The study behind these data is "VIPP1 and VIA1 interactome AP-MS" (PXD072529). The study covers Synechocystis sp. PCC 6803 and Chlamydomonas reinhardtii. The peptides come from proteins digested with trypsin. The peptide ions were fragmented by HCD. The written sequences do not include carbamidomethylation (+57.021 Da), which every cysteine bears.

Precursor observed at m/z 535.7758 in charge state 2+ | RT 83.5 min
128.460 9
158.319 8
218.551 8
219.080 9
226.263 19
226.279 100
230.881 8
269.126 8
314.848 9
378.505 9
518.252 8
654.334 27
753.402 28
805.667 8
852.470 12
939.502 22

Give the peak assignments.
b2 = 219.080, y5 = 654.334, y6 = 753.402, y7 = 852.470, y8 = 939.502

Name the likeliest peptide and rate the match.
- MSVVNFAFR [99%]

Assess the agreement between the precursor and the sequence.
With a calculated m/z of 535.7762, the error comes to -0.8 ppm.

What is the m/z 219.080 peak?
The annotation at m/z 219.080 is b2, which stands for the first 2 residues (MS), charge 1+.

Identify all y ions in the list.
y5, y6, y7 and y8.

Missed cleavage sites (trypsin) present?
Zero.